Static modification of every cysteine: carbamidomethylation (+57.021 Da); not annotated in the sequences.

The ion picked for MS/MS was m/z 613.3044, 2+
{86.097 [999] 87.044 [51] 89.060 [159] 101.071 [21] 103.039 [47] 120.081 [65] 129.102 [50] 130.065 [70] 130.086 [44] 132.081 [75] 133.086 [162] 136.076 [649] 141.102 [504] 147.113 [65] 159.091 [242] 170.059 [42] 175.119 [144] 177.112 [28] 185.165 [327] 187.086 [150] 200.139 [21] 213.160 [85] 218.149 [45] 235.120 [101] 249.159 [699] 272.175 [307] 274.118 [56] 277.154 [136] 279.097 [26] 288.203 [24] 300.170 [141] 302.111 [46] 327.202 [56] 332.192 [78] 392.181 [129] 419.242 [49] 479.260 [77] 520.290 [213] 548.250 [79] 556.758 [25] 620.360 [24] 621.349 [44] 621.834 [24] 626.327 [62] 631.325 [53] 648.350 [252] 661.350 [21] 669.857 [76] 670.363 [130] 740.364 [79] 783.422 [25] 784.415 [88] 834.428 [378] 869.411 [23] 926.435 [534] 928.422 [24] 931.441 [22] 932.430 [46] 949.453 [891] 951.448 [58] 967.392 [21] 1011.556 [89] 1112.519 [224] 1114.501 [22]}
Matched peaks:
86.097  imm. L/I
949.453  y7
249.159  a2
136.076  imm. Y
834.428  y6
648.350  y5
159.091  imm. W
1112.519  y8
520.290  y4
175.119  y1
277.154  b2
392.181  b3
548.250  y8-NH3++
274.118  internal DW-CO
631.325  y5-NH3
419.242  y3
302.111  internal DW
932.430  y7-NH3
279.097  internal YD
556.758  y8++
288.203  y2
931.441  y7-H2O
101.071  imm. Q
Proposed peptides:
- LYDWQTMLR - firm
Elemental formula: C56H84N14O15S
Calculated monoisotopic mass: 1224.5961 Da
Mass error: -1.5 ppm
Intensity explained: 57%
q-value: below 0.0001

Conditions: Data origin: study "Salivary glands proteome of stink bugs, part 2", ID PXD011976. Sample: Nezara viridula. The sample: material: salivary glands; sex and stage: mature female; extract: soluble protein extract, trypsin digest. Digestion: trypsin. Instrument for these spectra: Q Exactive Plus.